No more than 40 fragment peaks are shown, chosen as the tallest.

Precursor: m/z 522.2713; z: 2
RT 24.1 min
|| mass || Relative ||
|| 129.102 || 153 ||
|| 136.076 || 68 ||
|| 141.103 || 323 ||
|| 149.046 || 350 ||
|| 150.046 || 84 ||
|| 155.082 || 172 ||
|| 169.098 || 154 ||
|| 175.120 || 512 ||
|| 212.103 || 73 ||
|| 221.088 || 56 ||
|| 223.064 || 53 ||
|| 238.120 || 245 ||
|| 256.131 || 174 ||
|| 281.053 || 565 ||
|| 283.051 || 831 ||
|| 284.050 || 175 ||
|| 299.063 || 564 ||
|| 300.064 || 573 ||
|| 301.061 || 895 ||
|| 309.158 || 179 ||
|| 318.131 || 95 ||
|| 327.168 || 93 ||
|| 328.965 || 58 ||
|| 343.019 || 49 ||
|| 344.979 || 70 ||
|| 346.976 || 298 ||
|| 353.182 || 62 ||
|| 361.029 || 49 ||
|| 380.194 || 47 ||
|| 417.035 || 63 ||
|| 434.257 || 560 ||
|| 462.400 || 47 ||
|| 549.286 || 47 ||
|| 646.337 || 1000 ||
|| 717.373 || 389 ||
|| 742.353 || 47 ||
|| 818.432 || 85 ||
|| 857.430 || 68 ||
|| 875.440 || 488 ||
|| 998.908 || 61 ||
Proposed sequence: APGTAPDMKR
How sure: almost certain, 99%
Calculated monoisotopic mass: 1042.5230 Da
Precursor error: +4.9 ppm
Matched intensity: 44%
Backbone bonds with an ion: 7 of 9
Protein match: 5'-nucleotidase domain-containing protein 3 (NT5DC3, Q86UY8)
Location: 46-55
Species: Homo sapiens
Measured neutral mass: 1042.528 Da
Marked peaks:
141.10	a2
169.10	b2
175.12	y1
238.12	internal-PGT-H2O
256.13	internal-PGT
309.16	b4-H2O
327.17	b4
380.19	b5-H2O
434.26	y3
549.29	y4
646.34	y5
717.37	y6
818.43	y7
857.43	y8-H2O
875.44	y8

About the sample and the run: The sample material stems from Homo sapiens. The method of fragmentation was HCD.